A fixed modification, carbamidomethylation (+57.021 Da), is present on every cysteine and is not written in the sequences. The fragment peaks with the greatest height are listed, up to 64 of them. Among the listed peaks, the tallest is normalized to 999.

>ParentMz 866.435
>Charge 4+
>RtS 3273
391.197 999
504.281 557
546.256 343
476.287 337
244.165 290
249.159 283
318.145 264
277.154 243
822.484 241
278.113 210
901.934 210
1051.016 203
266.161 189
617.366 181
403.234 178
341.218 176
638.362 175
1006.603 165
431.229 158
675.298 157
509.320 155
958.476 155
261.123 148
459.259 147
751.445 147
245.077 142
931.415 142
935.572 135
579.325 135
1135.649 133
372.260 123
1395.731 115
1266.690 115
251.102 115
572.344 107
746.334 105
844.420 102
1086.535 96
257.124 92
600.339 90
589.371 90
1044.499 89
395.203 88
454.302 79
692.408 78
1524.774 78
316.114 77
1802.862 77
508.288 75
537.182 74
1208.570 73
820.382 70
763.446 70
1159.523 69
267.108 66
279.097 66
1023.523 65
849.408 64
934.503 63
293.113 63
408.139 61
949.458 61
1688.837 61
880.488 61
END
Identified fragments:
244.165  y2
372.260  y3
509.320  y4
638.362  y5
751.445  y6
822.484  y7
935.572  y8
1006.603  y9
1135.649  y10
1266.690  y11
1395.731  y12
1524.774  y13
844.420  y14^2+
1802.862  y15
901.934  y15^2+
958.476  y16^2+
1051.016  y18^2+
1086.535  y19^2+
1208.570  y21^2+
949.458  y25^3+
277.154  b2
391.197  b3
504.281  b4
617.366  b5
934.503  b8
403.234  y7-NH3^2+
600.339  b5-NH3
249.159  a2
476.287  a4
589.371  a5
245.077  internal-DE
251.102  internal-DY-CO
257.124  internal-AGQ
261.123  internal-PY
266.161  internal-HK
267.108  internal-EH
278.113  internal-YN
279.097  internal-DY
293.113  internal-YE
316.114  internal-DEA
318.145  internal-PYG
341.218  internal-NII
395.203  internal-EHK
408.139  internal-DYE
431.229  internal-IPYG
508.288  internal-IEHK
537.182  internal-DYEE
546.256  internal-PYGID
675.298  internal-PYGIDE
Possible sequences:
1) LYNIIPYGIDEAGQIDYEEMEALAIEHKPK (prob. 0.99)
Modifications: none
Elemental formula: C157H240N36O50S
Theoretical neutral mass: 3461.7065 Da
Bonds covered: 23 of 29
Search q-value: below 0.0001
Protein match: Serine hydroxymethyltransferase (glyA, B6EHX0)
Location: 139-168
Residues whose order the peaks leave open: L1-Y2, P6-G8, D10-E11, G13-Q14, P29-K30

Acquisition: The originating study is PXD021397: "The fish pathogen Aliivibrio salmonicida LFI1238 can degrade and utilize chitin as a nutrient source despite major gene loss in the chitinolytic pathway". The specimen is from Aliivibrio salmonicida LFI1238. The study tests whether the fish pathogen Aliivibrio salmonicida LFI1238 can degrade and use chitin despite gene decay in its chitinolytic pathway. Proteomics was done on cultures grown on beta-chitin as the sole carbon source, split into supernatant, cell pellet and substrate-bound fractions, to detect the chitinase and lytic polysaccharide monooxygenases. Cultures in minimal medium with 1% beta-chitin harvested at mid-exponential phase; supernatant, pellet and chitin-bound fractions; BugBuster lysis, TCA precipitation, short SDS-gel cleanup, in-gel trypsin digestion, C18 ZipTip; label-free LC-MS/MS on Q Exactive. Recorded for this sample: strain: LFI1238; medium: minimal medium with 1% beta-chitin as sole carbon source; time: mid-exponential phase. For digestion, trypsin was used. Fragmentation was carried out by HCD, with Q Exactive as the instrument.